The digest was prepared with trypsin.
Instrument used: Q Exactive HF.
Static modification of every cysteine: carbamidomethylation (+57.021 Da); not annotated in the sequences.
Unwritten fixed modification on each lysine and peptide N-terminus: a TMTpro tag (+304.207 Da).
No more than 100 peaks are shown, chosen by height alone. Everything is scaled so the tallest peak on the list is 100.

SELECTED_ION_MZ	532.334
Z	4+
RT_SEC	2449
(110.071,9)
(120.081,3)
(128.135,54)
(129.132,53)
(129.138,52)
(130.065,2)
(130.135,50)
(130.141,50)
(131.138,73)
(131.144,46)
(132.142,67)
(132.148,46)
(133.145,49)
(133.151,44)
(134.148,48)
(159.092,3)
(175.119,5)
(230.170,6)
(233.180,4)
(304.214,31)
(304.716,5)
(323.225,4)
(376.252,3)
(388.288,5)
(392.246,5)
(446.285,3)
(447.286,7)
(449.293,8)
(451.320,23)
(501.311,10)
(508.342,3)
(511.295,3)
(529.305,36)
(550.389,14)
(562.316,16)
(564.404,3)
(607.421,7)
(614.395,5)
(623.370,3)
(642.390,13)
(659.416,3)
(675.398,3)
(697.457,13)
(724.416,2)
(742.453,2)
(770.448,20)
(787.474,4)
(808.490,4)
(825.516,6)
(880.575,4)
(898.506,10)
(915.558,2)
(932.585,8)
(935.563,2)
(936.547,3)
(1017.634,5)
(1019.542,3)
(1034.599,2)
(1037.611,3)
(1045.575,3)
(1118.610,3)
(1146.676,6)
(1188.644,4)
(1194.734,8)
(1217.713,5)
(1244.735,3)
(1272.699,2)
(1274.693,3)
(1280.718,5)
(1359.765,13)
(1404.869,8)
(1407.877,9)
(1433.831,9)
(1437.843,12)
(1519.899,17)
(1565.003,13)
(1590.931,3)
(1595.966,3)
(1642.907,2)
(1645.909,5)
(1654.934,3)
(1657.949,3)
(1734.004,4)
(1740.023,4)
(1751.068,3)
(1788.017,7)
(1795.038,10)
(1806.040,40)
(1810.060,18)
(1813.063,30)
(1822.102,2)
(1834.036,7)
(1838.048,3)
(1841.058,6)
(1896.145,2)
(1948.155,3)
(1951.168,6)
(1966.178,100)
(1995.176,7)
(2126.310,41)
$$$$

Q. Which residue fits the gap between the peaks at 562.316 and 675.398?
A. The gap comes to 113.082. The residue that fits is leucine or isoleucine (L/I), residue mass 113.084.

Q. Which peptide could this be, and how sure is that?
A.
- AADLSKPIDKR (confidence 99%)

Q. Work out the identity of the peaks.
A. {"128.14": "reporter ion", "129.13": "reporter ion", "129.14": "reporter ion", "130.14": "reporter ion", "130.14": "reporter ion", "131.14": "reporter ion", "131.14": "reporter ion", "132.14": "reporter ion", "132.15": "reporter ion", "133.15": "reporter ion", "133.15": "reporter ion", "134.15": "reporter ion", "175.12": "y1+", "304.21": "y2++", "304.72": "y2++ iso1", "376.25": "b1+", "447.29": "b2+", "562.32": "b3+", "607.42": "y2+", "675.40": "b4+", "915.56": "y5-NH3+", "932.59": "y5+", "1194.73": "b6+", "1404.87": "b8+", "1519.90": "b9+", "1565.00": "y8+", "1751.07": "y10+", "2126.31": "p+"}

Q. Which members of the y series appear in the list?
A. y1, y2, y5, y8 and y10.

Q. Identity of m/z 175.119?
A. Ion: y1+. m/z: 175.119. Corresponds to the last residue (R), charge 1+.